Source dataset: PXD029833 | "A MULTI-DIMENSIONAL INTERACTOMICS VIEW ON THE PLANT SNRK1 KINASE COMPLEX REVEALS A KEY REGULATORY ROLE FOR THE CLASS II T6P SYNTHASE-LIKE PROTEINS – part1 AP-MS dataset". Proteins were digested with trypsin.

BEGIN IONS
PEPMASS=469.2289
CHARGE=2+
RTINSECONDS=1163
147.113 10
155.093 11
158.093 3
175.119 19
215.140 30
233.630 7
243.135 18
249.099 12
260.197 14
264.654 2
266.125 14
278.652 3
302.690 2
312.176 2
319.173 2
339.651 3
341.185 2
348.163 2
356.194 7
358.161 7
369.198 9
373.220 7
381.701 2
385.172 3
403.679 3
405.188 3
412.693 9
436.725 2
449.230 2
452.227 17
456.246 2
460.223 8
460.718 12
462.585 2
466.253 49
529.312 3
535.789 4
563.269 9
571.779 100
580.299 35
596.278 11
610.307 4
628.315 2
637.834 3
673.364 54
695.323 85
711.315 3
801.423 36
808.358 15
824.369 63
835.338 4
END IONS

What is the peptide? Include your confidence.
IEDNPGHR
Confidence: 0.99
Next best: nothing close

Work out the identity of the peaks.
ion	m/z
y1-NH3	158.093
y1	175.119
a2	215.140
y4++	233.630
b2	243.135
y2	312.176
y6-NH3++	339.651
y6++	348.163
b3	358.161
y3	369.198
y7-H2O++	403.679
y7++	412.693
y4-NH3	449.230
p-H2O++	460.223
p-NH3++	460.718
y4	466.253
y5-NH3	563.269
y5	580.299
y6	695.323
y7	824.369

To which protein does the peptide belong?
(thale cress) hypothetical protein (AT9943_LOCUS13719, A0A7G2EXP0), residues 325 to 332; it is shared, with other genes numbering 2.

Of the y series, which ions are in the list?
y1, y2, y3, y4, y5, y6 and y7.

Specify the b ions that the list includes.
b2 and b3.

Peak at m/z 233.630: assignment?
Assignment for m/z 233.630: y4++, i.e. the last 4 residues (PGHR), charge 2+.